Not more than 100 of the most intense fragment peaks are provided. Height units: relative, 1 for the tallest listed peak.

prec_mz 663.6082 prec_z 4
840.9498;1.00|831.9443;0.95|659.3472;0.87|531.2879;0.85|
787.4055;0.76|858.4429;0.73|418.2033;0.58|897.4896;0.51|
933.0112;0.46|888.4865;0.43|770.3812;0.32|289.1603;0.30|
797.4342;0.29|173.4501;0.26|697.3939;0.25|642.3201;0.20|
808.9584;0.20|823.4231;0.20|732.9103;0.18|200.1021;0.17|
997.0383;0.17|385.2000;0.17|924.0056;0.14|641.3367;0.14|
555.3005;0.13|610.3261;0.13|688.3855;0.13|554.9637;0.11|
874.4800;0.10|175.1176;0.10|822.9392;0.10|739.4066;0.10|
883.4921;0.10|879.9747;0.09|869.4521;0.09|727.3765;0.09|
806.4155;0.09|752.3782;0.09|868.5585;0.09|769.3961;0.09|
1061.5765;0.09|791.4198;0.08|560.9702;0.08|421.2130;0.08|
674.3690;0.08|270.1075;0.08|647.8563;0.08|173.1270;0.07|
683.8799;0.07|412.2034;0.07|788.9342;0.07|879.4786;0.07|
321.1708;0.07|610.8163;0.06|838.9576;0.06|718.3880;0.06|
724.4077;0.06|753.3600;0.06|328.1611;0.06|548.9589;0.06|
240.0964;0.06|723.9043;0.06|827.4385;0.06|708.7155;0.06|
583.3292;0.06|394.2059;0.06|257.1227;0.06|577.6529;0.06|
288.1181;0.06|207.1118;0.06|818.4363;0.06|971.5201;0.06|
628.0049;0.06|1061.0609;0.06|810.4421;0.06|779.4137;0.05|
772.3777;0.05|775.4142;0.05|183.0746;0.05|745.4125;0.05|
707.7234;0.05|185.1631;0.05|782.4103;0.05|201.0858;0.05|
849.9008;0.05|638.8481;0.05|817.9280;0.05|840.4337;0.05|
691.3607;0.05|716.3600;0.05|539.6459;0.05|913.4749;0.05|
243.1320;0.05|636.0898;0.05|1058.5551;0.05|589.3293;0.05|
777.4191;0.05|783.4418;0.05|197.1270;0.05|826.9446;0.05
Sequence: EIKRPDKDAQLVAESIAQQLENR (99%)
PTMs: none
Molecular formula: C112H191N35O39
Monoisotopic mass: 2650.4038 Da
Error: -0.1 ppm
Share of listed intensity explained: 74%
Bond coverage: 14 of 22
Protein: Small ribosomal subunit protein uS3 (rpsC, C0CVI0)
Position in protein: 104-126
Protein's organism: [Clostridium] asparagiforme
Residues the ladder does not order: E1-I2, K3-D6, K7-L11
Marked peaks: y1 = 175.1176; internal-AE-H2O = 183.0746; internal-AQ = 200.1021; internal-AE = 201.0858; b2 = 243.1320; internal-QQ = 257.1227; internal-AES-H2O = 270.1075; internal-AES = 288.1181; y2 = 289.1603; y5-H2O++ = 321.1708; internal-AQQ = 328.1611; y6-H2O++ = 385.2000; y6++ = 394.2059; y3 = 418.2033; y7-NH3++ = 421.2130; y4 = 531.2879; b15+++ = 560.9702; b11-H2O++ = 638.8481; y5-H2O = 641.3367; y5-NH3 = 642.3201; b11++ = 647.8563; y5 = 659.3472; b12-H2O++ = 688.3855; b12++ = 697.3939; b19+++ = 707.7234; b13-H2O++ = 723.9043; b13-NH3++ = 724.4077; y13-NH3++ = 727.3765; b13++ = 732.9103; b6 = 739.4066; b20+++ = 745.4125; y6-H2O = 769.3961; y6-NH3 = 770.3812; y6 = 787.4055; y14-NH3++ = 791.4198; b14++ = 797.4342; y15-NH3++ = 826.9446; b15-H2O++ = 831.9443; y7-H2O = 840.4337; b15++ = 840.9498; y7 = 858.4429; b16-H2O++ = 888.4865; b16++ = 897.4896; b17-H2O++ = 924.0056; b17++ = 933.0112; y8 = 971.5201; b18++ = 997.0383; y9 = 1058.5551; b19++ = 1061.0609

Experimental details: The sample: material: cell lysate; treatment: vehicle (DMSO); time: 4 h. Protease used: trypsin. Measured on Orbitrap Fusion.